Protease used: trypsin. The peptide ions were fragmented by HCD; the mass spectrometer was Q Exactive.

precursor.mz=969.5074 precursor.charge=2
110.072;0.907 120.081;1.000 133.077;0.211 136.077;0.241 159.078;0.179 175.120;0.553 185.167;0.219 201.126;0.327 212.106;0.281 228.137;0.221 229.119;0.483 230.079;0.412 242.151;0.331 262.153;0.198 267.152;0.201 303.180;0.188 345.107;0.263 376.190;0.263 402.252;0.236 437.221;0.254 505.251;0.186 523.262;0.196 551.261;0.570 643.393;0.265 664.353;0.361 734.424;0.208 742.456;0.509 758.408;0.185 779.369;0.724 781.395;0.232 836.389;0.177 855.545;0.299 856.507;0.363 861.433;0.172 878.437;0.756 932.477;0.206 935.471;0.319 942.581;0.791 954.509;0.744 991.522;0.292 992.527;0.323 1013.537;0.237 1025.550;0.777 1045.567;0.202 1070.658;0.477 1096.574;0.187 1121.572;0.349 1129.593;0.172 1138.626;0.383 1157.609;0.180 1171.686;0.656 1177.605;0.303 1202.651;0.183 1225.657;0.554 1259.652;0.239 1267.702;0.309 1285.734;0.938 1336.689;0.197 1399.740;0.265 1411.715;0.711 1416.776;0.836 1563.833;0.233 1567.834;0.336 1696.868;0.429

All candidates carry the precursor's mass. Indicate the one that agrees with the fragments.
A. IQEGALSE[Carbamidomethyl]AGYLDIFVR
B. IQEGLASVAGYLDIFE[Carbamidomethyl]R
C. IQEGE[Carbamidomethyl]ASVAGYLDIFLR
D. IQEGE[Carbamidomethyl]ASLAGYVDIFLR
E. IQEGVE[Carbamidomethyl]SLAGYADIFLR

IQEGVE[Carbamidomethyl]SLAGYADIFLR, choice E. Number of matched b and y ions: 4 for A, 5 for B, 4 for C, 4 for D and 10 for E.

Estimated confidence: probable, 90%
Peak annotations: 120.081 -> imm. F; 136.077 -> imm. Y; 175.120 -> y1; 242.151 -> b2; 376.190 -> int. DIF; 734.424 -> y6; 954.509 -> y8; 1025.550 -> y9; 1138.626 -> y10; 1225.657 -> y11; 1411.715 -> y12; 1567.834 -> y14; 1696.868 -> y15